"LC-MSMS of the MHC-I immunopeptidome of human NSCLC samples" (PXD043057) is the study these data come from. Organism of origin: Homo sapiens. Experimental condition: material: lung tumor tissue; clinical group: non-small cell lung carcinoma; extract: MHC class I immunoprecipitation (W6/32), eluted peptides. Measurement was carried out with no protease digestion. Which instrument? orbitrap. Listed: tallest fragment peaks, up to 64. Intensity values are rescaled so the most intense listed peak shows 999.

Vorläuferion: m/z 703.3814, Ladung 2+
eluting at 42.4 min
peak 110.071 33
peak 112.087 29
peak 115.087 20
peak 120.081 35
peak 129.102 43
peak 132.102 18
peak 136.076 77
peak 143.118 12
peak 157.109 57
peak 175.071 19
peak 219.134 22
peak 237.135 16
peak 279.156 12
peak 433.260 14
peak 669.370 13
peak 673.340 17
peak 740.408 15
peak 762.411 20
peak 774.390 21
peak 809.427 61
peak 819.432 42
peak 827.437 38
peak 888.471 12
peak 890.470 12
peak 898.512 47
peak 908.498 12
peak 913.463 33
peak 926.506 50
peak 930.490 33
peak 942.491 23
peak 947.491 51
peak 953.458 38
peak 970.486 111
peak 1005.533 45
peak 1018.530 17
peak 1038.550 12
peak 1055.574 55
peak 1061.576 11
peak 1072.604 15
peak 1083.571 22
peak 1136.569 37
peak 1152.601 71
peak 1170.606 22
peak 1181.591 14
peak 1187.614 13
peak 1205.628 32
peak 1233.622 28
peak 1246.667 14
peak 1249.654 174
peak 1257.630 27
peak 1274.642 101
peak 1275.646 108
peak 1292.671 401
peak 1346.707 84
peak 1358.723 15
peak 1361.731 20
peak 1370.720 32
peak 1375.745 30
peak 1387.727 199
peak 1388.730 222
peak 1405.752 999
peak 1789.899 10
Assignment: RPFGSQTRGISSL (almost certain)
Elemental formula: C60H100N20O19; Calculated mass: 1404.7474 Da; Matched intensity: 44%; Backbone bonds with an ion: 8 of 12; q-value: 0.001; Neutral mass: 1404.748 Da
Ion assignments: [(1405.752, "precursor"), (1249.654, "y12"), (970.486, "b9-NH3"), (1152.601, "y11"), (1005.533, "y10"), (120.081, "Imm-F"), (930.490, "b8"), (913.463, "b8-NH3"), (112.087, "Imm-R-NH3"), (1257.630, "b12-NH3"), (1083.571, "b10-NH3"), (219.134, "y2"), (1170.606, "b11-NH3"), (774.390, "b7"), (132.102, "y1"), (673.340, "b6"), (237.135, "b2-NH3")]